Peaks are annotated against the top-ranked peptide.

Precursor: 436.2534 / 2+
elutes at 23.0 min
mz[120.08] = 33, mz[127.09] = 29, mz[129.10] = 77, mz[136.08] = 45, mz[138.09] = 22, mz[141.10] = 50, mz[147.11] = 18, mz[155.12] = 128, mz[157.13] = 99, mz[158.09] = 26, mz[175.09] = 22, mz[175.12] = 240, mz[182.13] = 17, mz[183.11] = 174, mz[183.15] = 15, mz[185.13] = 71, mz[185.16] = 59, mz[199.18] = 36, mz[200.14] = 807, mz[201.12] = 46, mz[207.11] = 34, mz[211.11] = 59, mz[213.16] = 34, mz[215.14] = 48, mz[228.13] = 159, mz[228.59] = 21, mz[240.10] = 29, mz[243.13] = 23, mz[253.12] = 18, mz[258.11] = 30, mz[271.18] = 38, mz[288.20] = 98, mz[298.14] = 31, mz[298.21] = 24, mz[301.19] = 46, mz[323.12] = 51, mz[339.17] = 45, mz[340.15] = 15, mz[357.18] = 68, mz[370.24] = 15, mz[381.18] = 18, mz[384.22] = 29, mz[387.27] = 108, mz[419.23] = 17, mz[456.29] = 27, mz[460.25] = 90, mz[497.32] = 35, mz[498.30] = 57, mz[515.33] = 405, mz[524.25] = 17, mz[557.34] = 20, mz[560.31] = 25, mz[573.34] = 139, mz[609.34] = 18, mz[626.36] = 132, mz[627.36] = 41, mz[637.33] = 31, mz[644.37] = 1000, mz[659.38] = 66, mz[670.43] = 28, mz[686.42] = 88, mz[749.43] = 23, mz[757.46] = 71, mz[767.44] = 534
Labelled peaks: y1 (175.12), y2 (288.20), y3 (387.27), y4 (515.33), y5 (644.37), y6 (757.46), b2 (228.13), b3 (357.18), y1-NH3 (158.09), y2-NH3 (271.18), y3-NH3 (370.24), y4-H2O (497.32), y4-NH3 (498.30), y5-H2O (626.36), b2-NH3 (211.11), b3-H2O (339.17), b3-NH3 (340.15), a2 (200.14), int. VL-CO (185.16), int. VL (213.16), int. LE-CO (215.14), int. EQ-H2O (240.10), int. LE (243.13), int. EQ (258.11)
Candidate: NLEQVLR - 99%
Modifications: none; Error: -0.1 ppm; Share of listed intensity explained: 61%; Protein: Centrosomal protein of 44 kDa (CEP44, Q9C0F1); Protein positions: 12-18; Protein's organism: Homo sapiens; Order taken from the database: none

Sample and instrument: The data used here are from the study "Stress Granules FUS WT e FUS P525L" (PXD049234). The sample is from Homo sapiens. Conditions of this sample: material: stress granule immunoprecipitate; genotype: FUS P525L; treatment: anti-GFP pull-down (GFP-G3BP1); stress: sodium arsenite 0.5 mM. The digesting enzyme was trypsin. Note that the data were acquired on Orbitrap Exploris 480 with HCD fragmentation.